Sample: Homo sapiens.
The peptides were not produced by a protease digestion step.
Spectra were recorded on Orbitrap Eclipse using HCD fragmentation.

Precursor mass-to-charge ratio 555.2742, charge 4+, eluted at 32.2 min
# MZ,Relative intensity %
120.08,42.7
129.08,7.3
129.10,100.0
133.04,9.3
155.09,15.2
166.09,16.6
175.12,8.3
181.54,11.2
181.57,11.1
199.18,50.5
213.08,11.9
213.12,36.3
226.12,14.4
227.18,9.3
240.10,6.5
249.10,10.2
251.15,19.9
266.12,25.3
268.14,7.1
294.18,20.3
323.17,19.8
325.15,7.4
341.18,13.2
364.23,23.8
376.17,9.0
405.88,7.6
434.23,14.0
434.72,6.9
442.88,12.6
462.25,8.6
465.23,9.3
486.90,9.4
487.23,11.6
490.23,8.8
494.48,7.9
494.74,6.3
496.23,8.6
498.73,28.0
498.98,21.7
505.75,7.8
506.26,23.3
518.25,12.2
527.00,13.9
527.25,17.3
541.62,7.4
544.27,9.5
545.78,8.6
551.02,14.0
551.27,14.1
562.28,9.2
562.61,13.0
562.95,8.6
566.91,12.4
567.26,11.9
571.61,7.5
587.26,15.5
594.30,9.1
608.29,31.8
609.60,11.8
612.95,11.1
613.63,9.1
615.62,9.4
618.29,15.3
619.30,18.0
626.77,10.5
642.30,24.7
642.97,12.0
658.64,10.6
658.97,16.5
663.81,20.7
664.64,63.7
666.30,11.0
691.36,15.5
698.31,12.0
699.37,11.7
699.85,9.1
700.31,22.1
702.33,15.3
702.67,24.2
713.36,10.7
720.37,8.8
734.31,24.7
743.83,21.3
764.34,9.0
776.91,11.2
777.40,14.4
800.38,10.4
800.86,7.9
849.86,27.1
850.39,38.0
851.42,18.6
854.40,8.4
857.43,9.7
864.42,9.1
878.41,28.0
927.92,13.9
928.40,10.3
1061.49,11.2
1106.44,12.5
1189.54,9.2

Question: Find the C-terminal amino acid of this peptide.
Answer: F (phenylalanine).

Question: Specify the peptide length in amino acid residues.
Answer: 19 residues.

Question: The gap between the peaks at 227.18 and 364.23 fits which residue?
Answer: Here the gap is 137.05, a match for histidine (H) with its residue mass of 137.06.

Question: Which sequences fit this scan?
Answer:
#1 LLHQQAKFGRNGSDC(+57.02)PDKF [very high, 99%]

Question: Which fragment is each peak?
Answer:
- 664.64: y17(3+)
- 199.18: a2
- 120.08: imm(F)
- 498.73: y17(4+)
- 642.30: b17(3+)
- 702.67: y18(3+)+i
- 364.23: b3
- 506.26: y4
- 700.31: y12(2+)
- 498.98: y17(4+)+i
- 294.18: y2
- 166.09: y1
- 702.33: y18(3+)
- 551.27: parent-17(4+)+i
- 551.02: parent-17(4+)
- 527.00: y18(4+)
- 927.92: y16(2+)
- 341.18: int PDK
- 776.91: b14(2+)
- 666.30: y5
- 626.77: y11(2+)
- 227.18: b2
- 133.04: imm(C(cam))
- 764.34: y13(2+)
- 571.61: b15(3+)